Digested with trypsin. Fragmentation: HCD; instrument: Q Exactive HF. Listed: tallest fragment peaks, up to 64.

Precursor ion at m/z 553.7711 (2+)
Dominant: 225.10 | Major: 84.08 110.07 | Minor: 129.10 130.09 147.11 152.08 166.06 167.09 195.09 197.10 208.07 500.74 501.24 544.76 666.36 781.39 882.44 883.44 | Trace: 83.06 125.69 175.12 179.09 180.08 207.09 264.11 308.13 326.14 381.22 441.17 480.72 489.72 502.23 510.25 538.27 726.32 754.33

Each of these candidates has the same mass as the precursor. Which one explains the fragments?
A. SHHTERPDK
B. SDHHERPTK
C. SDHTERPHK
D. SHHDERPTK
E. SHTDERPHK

(E)
Ion matches (b and y): 5 for A, 3 for B, 7 for C, 5 for D and 11 for E.

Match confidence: near certain
Assignments: y1 147.11; y3 381.22; y5 666.36; y6 781.39; y7 882.44; y8^2 510.25; b2 225.10; b3 326.14; b4 441.17; b6 726.32; b8^2 480.72; y1-18 129.10; y1-17 130.09; y8-18^2 501.24; b2-18 207.09; b3-18 308.13; a2 197.10; precursor-18^2 544.76; internal TDER 502.23; K-17 immonium 84.08; H immonium 110.07